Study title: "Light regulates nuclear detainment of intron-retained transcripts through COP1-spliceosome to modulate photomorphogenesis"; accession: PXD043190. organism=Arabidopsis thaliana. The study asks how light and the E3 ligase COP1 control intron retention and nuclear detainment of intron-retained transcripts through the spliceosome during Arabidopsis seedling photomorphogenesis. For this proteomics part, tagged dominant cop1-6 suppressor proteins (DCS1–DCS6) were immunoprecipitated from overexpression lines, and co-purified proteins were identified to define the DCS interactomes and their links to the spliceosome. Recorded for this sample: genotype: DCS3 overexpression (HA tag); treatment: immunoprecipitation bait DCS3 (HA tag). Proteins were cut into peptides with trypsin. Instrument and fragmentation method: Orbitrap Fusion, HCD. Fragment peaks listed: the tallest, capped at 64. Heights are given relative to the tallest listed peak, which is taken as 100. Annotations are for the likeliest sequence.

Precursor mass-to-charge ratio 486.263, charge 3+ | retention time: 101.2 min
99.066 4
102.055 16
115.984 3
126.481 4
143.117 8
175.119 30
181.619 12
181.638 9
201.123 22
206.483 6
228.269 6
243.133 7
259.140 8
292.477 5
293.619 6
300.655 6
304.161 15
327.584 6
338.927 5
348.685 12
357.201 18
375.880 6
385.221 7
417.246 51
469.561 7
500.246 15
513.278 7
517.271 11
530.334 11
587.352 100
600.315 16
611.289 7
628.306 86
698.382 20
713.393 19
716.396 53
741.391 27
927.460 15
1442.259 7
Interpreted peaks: 102.06 imm E, 175.12 y1, 201.12 a2, 243.13 internal LE, 304.16 y2, 385.22 b3, 417.25 y3, 500.25 b4, 513.28 internal IRDQ, 530.33 y4, 587.35 y5, 600.32 a5, 628.31 b5, 698.38 y6-H2O, 713.39 a6, 716.40 y6, 741.39 b6, 927.46 b8
Top hit: DIRDQLEGLLER - 99%
Intensity explained: 77%
Backbone bonds with an ion: 9 of 11